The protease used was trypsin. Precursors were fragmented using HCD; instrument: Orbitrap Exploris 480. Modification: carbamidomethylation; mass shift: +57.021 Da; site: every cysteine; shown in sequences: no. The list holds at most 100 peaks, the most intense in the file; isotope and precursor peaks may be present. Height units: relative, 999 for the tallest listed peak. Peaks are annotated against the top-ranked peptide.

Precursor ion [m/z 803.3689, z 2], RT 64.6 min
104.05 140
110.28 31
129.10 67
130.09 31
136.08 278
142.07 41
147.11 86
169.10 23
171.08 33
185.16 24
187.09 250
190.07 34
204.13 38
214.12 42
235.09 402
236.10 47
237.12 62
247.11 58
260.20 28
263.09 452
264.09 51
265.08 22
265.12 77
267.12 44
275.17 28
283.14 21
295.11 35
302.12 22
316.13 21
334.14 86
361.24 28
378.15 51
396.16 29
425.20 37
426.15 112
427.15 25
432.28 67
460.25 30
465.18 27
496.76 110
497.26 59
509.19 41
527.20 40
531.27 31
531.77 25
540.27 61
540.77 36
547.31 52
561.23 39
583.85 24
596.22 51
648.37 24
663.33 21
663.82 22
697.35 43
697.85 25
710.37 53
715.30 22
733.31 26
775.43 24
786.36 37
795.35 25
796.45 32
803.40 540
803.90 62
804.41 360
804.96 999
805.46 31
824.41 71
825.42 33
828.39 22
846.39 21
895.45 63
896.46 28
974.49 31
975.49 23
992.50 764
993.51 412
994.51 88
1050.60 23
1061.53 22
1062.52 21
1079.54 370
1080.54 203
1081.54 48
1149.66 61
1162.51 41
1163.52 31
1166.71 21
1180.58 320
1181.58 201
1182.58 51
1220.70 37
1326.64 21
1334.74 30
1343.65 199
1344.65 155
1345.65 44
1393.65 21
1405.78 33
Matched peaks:
992.50,y9
263.09,b2
993.51,y9 isotope
235.09,a2
1079.54,y10
1180.58,y11
136.08,immonium Y
1080.54,y10 isotope
1181.58,y11 isotope
1343.65,y12
1344.65,y12 isotope
104.05,immonium M
426.15,b3
496.76,y9^2+
994.51,y9 2nd isotope
147.11,y1
265.12,internal YT
824.41,y7
129.10,y1-18
432.28,y4
895.45,y8
237.12,internal YT-28
540.27,y10^2+
497.26,y9^2+ isotope
247.11,internal YT-18
710.37,y6
547.31,y5
596.22,b5-18
378.15,internal MYT-18
264.09,b2 isotope
1182.58,y11 2nd isotope
1081.54,y10 2nd isotope
236.10,a2 isotope
267.12,internal MY-28
1345.65,y12 2nd isotope
509.19,b4-18
527.20,b4
561.23,internal PANYD
540.77,y10^2+ isotope
295.11,internal MY
825.42,y7 isotope
974.49,y9-18
531.27,y10-18^2+
130.09,y1-17
396.16,internal MYT
361.24,y3
260.20,y2
896.46,y8 isotope
531.77,y10-18^2+ isotope
427.15,b3 isotope
975.49,y9-18 isotope
169.10,internal PA
1061.53,y10-18
283.14,internal PAN
1062.52,y10-18 isotope
Suggested sequence: MMYTSPANYDATLK
Probability correct: 0.99
Competing matches: none in contention
Modifications: none; Elemental formula: C70H108N16O23S2; Matched intensity: 63%; Bonds covered: 12 of 13; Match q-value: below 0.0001; Residues whose order the peaks leave open: none